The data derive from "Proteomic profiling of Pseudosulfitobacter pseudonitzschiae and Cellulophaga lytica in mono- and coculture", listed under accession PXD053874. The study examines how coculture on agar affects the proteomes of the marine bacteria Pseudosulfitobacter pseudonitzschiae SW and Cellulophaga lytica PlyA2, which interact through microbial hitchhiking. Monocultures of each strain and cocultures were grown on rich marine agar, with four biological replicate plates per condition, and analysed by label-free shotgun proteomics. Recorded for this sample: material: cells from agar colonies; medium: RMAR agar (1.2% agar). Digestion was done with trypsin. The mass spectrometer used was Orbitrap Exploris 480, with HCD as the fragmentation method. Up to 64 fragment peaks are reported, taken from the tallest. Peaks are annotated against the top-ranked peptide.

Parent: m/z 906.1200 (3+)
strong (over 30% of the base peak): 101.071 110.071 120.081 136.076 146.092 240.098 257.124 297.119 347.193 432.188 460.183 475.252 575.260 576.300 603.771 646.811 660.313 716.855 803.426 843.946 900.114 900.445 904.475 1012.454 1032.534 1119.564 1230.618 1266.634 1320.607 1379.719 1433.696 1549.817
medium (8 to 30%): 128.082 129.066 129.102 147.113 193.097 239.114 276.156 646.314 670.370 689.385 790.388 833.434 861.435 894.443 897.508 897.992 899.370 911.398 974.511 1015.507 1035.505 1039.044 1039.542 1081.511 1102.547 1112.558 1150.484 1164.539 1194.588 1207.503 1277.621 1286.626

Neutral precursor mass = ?
2715.338 Da, calculated as (m/z − 1.00728) × 3.

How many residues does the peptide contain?
Its length is 23 residues.

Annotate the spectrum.
y1 147.113 | y2 276.156 | y3 347.193 | y4 475.252 | y5 576.300 | y6 689.385 | y7 803.426 | y8 904.475 | y9 1032.534 | y10 1119.564 | y11 1266.634 | y12 1379.719 | y14 1549.817 | y15 2+ 843.946 | y18 2+ 1039.044 | y21 2+ 1230.618 | b2 257.124 | y1-H2O 129.102 | y9-NH3 1015.507 | y10-NH3 1102.547 | b2-H2O 239.114 | b2-NH3 240.098 | b3-NH3 297.119 | b4-NH3 460.183 | b7-H2O 899.370 | b8-H2O 1012.454 | b9-H2O 2+ 575.260 | b10-H2O 2+ 603.771 | b11-NH3 1320.607 | b11-H2O 2+ 660.313 | b12-NH3 1433.696 | b12-H2O 2+ 716.855 | b13-H2O 2+ 790.388 | a1 101.071 | prec-H2O 3+ 900.114 | prec-NH3 3+ 900.445 | Imm-H 110.071 | Imm-F 120.081 | Imm-Y 136.076 | y18 2+ 13C 1039.542

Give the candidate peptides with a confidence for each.
QQGYYNYLHGIIFSQTNLTQAEK
Match confidence: 99%

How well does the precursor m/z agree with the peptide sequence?
Calculated m/z 906.1170 implies an error of +3.3 ppm.

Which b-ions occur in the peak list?
b2.